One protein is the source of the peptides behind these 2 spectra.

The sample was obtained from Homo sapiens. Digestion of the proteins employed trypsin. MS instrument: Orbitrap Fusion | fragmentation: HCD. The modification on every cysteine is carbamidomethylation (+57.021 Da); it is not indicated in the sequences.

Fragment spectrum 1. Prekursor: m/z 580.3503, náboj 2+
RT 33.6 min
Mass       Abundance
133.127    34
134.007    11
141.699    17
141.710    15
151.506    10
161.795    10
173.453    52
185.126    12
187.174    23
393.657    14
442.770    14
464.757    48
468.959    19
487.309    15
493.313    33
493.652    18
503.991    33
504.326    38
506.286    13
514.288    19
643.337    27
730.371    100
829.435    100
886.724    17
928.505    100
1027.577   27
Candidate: K[+4.0251]VVVSHSTHR[+6.0201]
Estimated probability: 99%
Explained peaks:
m/z 928.505: y(8)+
m/z 730.371: y(6)+
m/z 829.435: y(7)+
m/z 464.757: y(8)++
m/z 1027.577: y(9)+
m/z 643.337: y(5)+
m/z 514.288: y(9)++
m/z 506.286: y(4)+

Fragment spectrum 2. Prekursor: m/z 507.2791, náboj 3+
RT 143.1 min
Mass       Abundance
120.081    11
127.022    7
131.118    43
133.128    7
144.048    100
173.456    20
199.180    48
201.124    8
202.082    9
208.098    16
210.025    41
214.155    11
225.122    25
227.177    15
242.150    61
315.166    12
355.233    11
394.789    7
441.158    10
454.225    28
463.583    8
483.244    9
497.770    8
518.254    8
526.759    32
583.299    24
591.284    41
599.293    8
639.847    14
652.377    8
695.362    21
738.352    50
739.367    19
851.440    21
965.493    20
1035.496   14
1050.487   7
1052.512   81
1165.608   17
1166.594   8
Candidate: LQLLSNLFHGMDK[+4.0251]
Estimated probability: 99%
Explained peaks:
m/z 1052.512: y(9)+
m/z 242.150: b(2)+
m/z 738.352: y(6)+
m/z 199.180: internal-LL-CO
m/z 591.284: y(5)+
m/z 526.759: y(9)++
m/z 454.225: y(4)+
m/z 225.122: b(2)-NH3+
m/z 583.299: y(10)++
m/z 695.362: y(12)-NH3++
m/z 851.440: y(7)+
m/z 227.177: internal-LL
m/z 639.847: y(11)++
m/z 315.166: internal-LSN
m/z 120.081: Imm-F
m/z 214.155: a(2)+
m/z 355.233: b(3)+
m/z 441.158: internal-HGMD
m/z 483.244: y(8)++
m/z 202.082: internal-SN
m/z 201.124: internal-LS
m/z 133.128: y(1)-H2O+

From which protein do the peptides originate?
Eukaryotic translation initiation factor 3 subunit M (EIF3M, Q7L2H7).

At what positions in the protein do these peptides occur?
LQLLSNLFHGMDK (103-115), KVVVSHSTHR (331-340).

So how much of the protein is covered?
Covered residues: 23/374 (6%).